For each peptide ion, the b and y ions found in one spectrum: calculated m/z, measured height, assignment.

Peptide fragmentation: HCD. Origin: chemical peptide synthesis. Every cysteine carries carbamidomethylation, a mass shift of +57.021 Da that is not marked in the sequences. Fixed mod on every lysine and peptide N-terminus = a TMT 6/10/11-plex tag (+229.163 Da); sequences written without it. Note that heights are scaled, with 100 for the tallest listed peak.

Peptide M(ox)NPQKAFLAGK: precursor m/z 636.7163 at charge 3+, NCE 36
BEGIN PEAKS
1532.866; 16 b10,
1192.782; 3 y7,
835.524; 55 y6,
766.472; 57 y10 2+,
764.487; 47 y5,
738.426; 7 b9 2+,
709.450; 100 y9 2+,
702.907; 15 b8 2+,
660.924; 9 y8 2+,
646.365; 23 b7 2+,
617.418; 56 y4,
596.895; 12 y7 2+,
572.831; 18 b6 2+,
537.312; 14 b5 2+,
504.334; 82 y3,
491.249; 11 b2,
433.297; 51 y2,
377.206; 15 b1,
376.276; 18 y1
END PEAKS

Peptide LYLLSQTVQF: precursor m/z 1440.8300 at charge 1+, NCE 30
BEGIN PEAKS
1275.751; 16 b9,
1147.692; 19 b8,
1048.624; 58 b7,
947.576; 40 b6,
819.518; 46 b5,
732.486; 88 b4,
619.402; 100 b3,
506.318; 62 b2,
343.254; 37 b1,
294.145; 4 y2
END PEAKS

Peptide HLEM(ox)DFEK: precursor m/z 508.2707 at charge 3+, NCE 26
BEGIN PEAKS
914.449; 4 y5,
871.418; 15 b5,
767.414; 25 y4,
756.391; 5 b4,
652.387; 29 y3,
609.356; 28 b3,
574.268; 9 b7 2+,
522.249; 1 y6 2+,
509.747; 12 b6 2+,
505.318; 98 y2,
480.313; 17 b2,
457.728; 10 y5 2+,
436.213; 100 b5 2+,
378.699; 37 b4 2+,
376.276; 60 y1,
367.229; 23 b1,
326.697; 8 y3 2+,
305.182; 29 b3 2+,
240.660; 2 b2 2+
END PEAKS

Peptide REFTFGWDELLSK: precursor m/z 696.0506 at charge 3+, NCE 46
BEGIN PEAKS
1397.669; 1 b9,
1268.626; 11 b8,
967.520; 14 b6,
933.545; 4 y6,
910.498; 4 b5,
818.518; 4 y5,
763.430; 5 b4,
755.880; 1 b10 2+,
699.338; 7 b9 2+,
689.476; 12 y4,
662.382; 3 b3,
634.817; 59 b8 2+,
577.303; 5 b7 2+,
576.392; 48 y3,
515.314; 4 b2,
484.264; 15 b6 2+,
463.308; 100 y2,
455.753; 7 b5 2+,
386.271; 12 b1,
382.219; 6 b4 2+,
376.276; 46 y1,
331.695; 4 b3 2+,
258.161; 8 b2 2+,
193.639; 4 b1 2+
END PEAKS

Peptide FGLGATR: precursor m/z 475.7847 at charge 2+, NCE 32
BEGIN PEAKS
776.450; 48 b6,
675.403; 92 b5,
604.366; 58 b4,
574.331; 48 y6,
547.344; 27 b3,
517.309; 4 y5,
434.260; 15 b2,
404.225; 10 y4,
377.239; 19 b1,
347.204; 4 y3,
276.167; 4 y2,
175.119; 100 y1
END PEAKS

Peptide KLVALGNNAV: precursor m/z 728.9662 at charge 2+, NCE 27
BEGIN PEAKS
1154.766; 2 b7,
1040.723; 2 b6,
983.702; 4 b5,
870.618; 5 b4,
799.581; 6 b3,
700.512; 2 b2,
670.427; 100 b9 2+,
658.352; 3 y7,
634.908; 54 b8 2+,
587.428; 2 b1,
587.315; 3 y6,
577.887; 13 b7 2+,
520.865; 4 b6 2+,
492.355; 13 b5 2+,
474.231; 2 y5,
303.166; 2 y3
END PEAKS

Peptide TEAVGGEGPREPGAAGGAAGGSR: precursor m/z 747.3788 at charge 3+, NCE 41
BEGIN PEAKS
1057.502; 23 y13,
1033.509; 12 b22 2+,
961.482; 13 b20 2+,
955.459; 17 y22 2+,
932.971; 9 b19 2+,
930.473; 28 b8,
928.460; 100 y12,
897.453; 17 b18 2+,
890.938; 25 y21 2+,
873.452; 45 b7,
861.934; 26 b17 2+,
855.419; 13 y20 2+,
833.423; 5 b16 2+,
831.407; 15 y11,
805.885; 17 y19 2+,
804.913; 9 b15 2+,
774.385; 10 y10,
769.394; 22 b14 2+,
744.409; 20 b6,
733.875; 12 b13 2+,
703.348; 23 y9,
687.387; 16 b5,
684.342; 93 y16 2+,
656.838; 14 b11 2+,
655.832; 8 y15 2+,
632.311; 27 y8,
630.366; 30 b4,
592.317; 22 b10 2+,
575.290; 4 y7,
531.298; 39 b3,
464.733; 5 y12 2+,
460.260; 30 b2,
447.231; 4 y5,
376.194; 10 y4,
331.218; 21 b1,
319.172; 3 y3,
175.119; 34 y1
END PEAKS

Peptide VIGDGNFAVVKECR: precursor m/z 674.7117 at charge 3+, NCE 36
BEGIN PEAKS
1580.805; 9 y12,
1408.757; 7 y10,
1237.693; 9 y8,
1201.678; 7 b10,
1102.609; 15 b9,
1090.624; 21 y7,
1019.587; 28 y6,
1003.541; 31 b8,
932.504; 85 b7,
924.508; 34 b13 2+,
920.518; 30 y5,
847.448; 82 y13 2+,
844.493; 38 b12 2+,
821.450; 19 y4,
790.906; 41 y12 2+,
785.435; 81 b6,
779.971; 18 b11 2+,
762.396; 13 y11 2+,
704.882; 100 y10 2+,
676.371; 5 y9 2+,
671.393; 20 b5,
619.350; 17 y8 2+,
614.371; 70 b4,
545.816; 10 y7 2+,
510.297; 13 y6 2+,
499.344; 9 b3,
464.192; 11 y3,
460.763; 11 y5 2+,
442.323; 28 b2,
411.229; 7 y4 2+,
335.150; 57 y2,
329.239; 65 b1,
175.119; 37 y1
END PEAKS

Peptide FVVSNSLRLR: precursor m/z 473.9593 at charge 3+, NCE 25
BEGIN PEAKS
863.482; 8 b6,
776.450; 16 b5,
662.407; 29 b4,
623.379; 87 b9 2+,
575.375; 65 b3,
566.837; 60 b8 2+,
557.388; 8 y4,
522.320; 33 y9 2+,
476.307; 100 b2,
472.785; 15 y8 2+,
423.251; 15 y7 2+,
379.735; 17 y6 2+,
377.239; 19 b1,
322.714; 17 y5 2+,
288.203; 21 y2,
279.198; 12 y4 2+,
175.119; 73 y1
END PEAKS